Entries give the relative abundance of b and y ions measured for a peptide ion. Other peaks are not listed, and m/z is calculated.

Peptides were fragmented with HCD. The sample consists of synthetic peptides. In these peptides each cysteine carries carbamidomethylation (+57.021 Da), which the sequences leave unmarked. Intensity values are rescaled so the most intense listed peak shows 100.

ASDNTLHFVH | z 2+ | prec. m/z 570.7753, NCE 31
	m/z:1069.506 | y:3 | ann:y(9)
	m/z:985.474 | y:15 | ann:b(9)
	m/z:982.474 | y:11 | ann:y(8)
	m/z:886.405 | y:12 | ann:b(8)
	m/z:867.447 | y:8 | ann:y(7)
	m/z:753.404 | y:11 | ann:y(6)
	m/z:739.337 | y:10 | ann:b(7)
	m/z:652.357 | y:19 | ann:y(5)
	m/z:602.278 | y:2 | ann:b(6)
	m/z:539.273 | y:36 | ann:y(4)
	m/z:535.257 | y:36 | ann:y(9)²⁺
	m/z:491.741 | y:19 | ann:y(8)²⁺
	m/z:489.194 | y:8 | ann:b(5)
	m/z:434.227 | y:17 | ann:y(7)²⁺
	m/z:402.214 | y:23 | ann:y(3)
	m/z:388.146 | y:4 | ann:b(4)
	m/z:377.206 | y:3 | ann:y(6)²⁺
	m/z:326.682 | y:1 | ann:y(5)²⁺
	m/z:274.103 | y:6 | ann:b(3)
	m/z:255.145 | y:14 | ann:y(2)
	m/z:159.076 | y:15 | ann:b(2)
	m/z:156.077 | y:100 | ann:y(1)

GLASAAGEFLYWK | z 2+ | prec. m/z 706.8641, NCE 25
	m/z:1266.615 | y:2 | ann:b(12)
	m/z:1242.615 | y:25 | ann:y(11)
	m/z:1171.578 | y:52 | ann:y(10)
	m/z:1084.546 | y:43 | ann:y(9)
	m/z:1080.536 | y:4 | ann:b(11)
	m/z:1013.509 | y:98 | ann:y(8)
	m/z:942.472 | y:100 | ann:y(7)
	m/z:917.473 | y:5 | ann:b(10)
	m/z:885.451 | y:13 | ann:y(6)
	m/z:804.389 | y:3 | ann:b(9)
	m/z:756.408 | y:19 | ann:y(5)
	m/z:657.320 | y:3 | ann:b(8)
	m/z:621.811 | y:9 | ann:y(11)²⁺
	m/z:609.340 | y:11 | ann:y(4)
	m/z:586.293 | y:5 | ann:y(10)²⁺
	m/z:542.777 | y:4 | ann:y(9)²⁺
	m/z:528.278 | y:2 | ann:b(7)
	m/z:507.258 | y:1 | ann:y(8)²⁺
	m/z:496.255 | y:32 | ann:y(3)
	m/z:471.256 | y:17 | ann:b(6)
	m/z:400.219 | y:21 | ann:b(5)
	m/z:333.192 | y:33 | ann:y(2)
	m/z:329.182 | y:19 | ann:b(4)
	m/z:242.150 | y:37 | ann:b(3)
	m/z:171.113 | y:55 | ann:b(2)
	m/z:147.113 | y:13 | ann:y(1)

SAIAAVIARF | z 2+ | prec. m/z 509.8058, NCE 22
	m/z:860.535 | y:16 | ann:y(8)
	m/z:853.525 | y:22 | ann:b(9)
	m/z:747.451 | y:100 | ann:y(7)
	m/z:697.424 | y:4 | ann:b(8)
	m/z:676.414 | y:77 | ann:y(6)
	m/z:626.387 | y:7 | ann:b(7)
	m/z:605.377 | y:60 | ann:y(5)
	m/z:513.303 | y:23 | ann:b(6)
	m/z:506.309 | y:53 | ann:y(4)
	m/z:430.771 | y:29 | ann:y(8)²⁺
	m/z:427.266 | y:31 | ann:b(9)²⁺
	m/z:414.235 | y:30 | ann:b(5)
	m/z:393.224 | y:25 | ann:y(3)
	m/z:374.229 | y:1 | ann:y(7)²⁺
	m/z:343.198 | y:31 | ann:b(4)
	m/z:322.187 | y:10 | ann:y(2)
	m/z:272.160 | y:47 | ann:b(3)
	m/z:166.086 | y:37 | ann:y(1)
	m/z:159.076 | y:13 | ann:b(2)

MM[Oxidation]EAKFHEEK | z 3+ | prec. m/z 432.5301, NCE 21
	m/z:689.325 | y:6 | ann:y(5)
	m/z:582.771 | y:100 | ann:y(9)²⁺
	m/z:575.239 | y:15 | ann:b(9)²⁺
	m/z:542.257 | y:8 | ann:y(4)
	m/z:510.717 | y:18 | ann:b(8)²⁺
	m/z:509.254 | y:61 | ann:y(8)²⁺
	m/z:479.163 | y:3 | ann:b(4)
	m/z:446.196 | y:6 | ann:b(7)²⁺
	m/z:444.732 | y:14 | ann:y(7)²⁺
	m/z:409.214 | y:1 | ann:y(6)²⁺
	m/z:408.126 | y:4 | ann:b(3)
	m/z:405.198 | y:8 | ann:y(3)
	m/z:345.166 | y:7 | ann:y(5)²⁺
	m/z:279.083 | y:12 | ann:b(2)
	m/z:276.155 | y:11 | ann:y(2)
	m/z:271.632 | y:4 | ann:y(4)²⁺
	m/z:147.113 | y:7 | ann:y(1)